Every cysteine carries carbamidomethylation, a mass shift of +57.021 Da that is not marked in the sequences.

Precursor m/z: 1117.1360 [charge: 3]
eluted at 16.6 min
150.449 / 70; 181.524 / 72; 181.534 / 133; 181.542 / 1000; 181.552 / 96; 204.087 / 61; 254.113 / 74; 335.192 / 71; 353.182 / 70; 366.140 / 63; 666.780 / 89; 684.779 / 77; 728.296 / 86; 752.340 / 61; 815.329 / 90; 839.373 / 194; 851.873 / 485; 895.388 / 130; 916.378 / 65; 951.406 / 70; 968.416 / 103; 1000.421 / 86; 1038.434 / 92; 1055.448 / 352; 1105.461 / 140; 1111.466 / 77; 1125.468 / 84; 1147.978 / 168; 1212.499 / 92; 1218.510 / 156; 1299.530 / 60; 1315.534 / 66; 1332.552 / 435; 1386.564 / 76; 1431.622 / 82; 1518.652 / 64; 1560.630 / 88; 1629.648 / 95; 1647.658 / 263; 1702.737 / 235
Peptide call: YPAPSSSSSSSSSSSSSSPSSVNYSESNSTDSTK (0.95)
Modified residues: none | Formula: C132H205N37O65 | Theoretical neutral mass: 3348.3873 Da | Backbone bonds with an ion: 17 of 33 | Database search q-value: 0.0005 | Taxon: Homo sapiens | Neutral mass: 3348.386 Da
Identified fragments:
335.19 → y3
752.34 → y7
839.37 → y8
968.42 → y9
1055.45 → y10
1218.51 → y11
1332.55 → y12
666.78 → y12 2+
1431.62 → y13
1518.65 → y14
1702.74 → y16
851.87 → y16 2+
895.39 → y17 2+
951.41 → b10
1038.43 → b11
1125.47 → b12
1212.50 → b13
1299.53 → b14
1386.56 → b15
1560.63 → b17
1647.66 → b18
1315.53 → y12-NH3
1147.98 → y23-NH3 2+
1629.65 → b18-H2O
1111.47 → prec-NH3 3+
353.18 → int PAPS

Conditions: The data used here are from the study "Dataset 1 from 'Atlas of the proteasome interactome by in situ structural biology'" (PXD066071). Sample from Homo sapiens. Recorded for this sample: treatment: in situ SDA crosslinking with UV; fraction: SEC fraction 7. Digest: trypsin. Analysis was carried out on Orbitrap Eclipse.